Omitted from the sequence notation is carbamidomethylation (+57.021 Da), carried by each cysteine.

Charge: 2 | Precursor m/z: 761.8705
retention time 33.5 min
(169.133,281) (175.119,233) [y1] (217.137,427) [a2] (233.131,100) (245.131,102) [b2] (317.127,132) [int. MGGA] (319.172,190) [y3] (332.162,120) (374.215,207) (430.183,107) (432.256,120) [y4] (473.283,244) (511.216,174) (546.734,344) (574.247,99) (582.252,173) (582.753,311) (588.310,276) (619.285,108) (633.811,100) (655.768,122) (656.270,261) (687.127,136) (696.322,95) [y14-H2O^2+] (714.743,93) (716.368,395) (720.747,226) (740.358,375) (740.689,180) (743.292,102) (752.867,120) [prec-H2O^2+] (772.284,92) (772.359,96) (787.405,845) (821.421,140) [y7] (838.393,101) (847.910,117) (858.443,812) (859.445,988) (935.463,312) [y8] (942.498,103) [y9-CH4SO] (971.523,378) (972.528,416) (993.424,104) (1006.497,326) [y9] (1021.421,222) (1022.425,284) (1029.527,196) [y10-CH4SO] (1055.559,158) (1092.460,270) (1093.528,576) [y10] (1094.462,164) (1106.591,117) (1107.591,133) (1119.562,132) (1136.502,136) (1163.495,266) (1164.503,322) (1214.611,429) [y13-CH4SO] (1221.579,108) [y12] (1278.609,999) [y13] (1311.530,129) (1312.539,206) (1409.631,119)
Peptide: IMGGASANEM(ox)LLSGR
Estimated confidence: 0.99
Not ruled out: -
Molecular formula: C61H107N19O22S2 | Theoretical neutral mass: 1521.7279 Da | Cleavages seen: 9 of 14 | Organism: Homo sapiens | Precursor neutral mass: 1521.726 Da
Looks chimeric with: ADRDESSPYAAM(ox)LAAQDVAQR (3+, m/z 761.02): 374.215 = y3, 473.283 = y4, 588.310 = y5, 716.368 = y6, 787.405 = y7, 858.443 = y8, 971.523 = y9, 1021.421 = b9, 1092.460 = b10, 1163.495 = b11

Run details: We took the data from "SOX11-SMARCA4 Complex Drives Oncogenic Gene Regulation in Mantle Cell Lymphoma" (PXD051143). The sample was sourced from Homo sapiens. Recorded for this sample: strain: JVM2; material: nuclear protein extract; genotype: BioID2 only (control); treatment: doxycycline 0.1 ug/mL and biotin 50 uM; time: 24 h; extract: streptavidin pull-down of biotinylated proteins. The proteins underwent trypsin digestion. Acquisition: HCD on Orbitrap Fusion Lumos.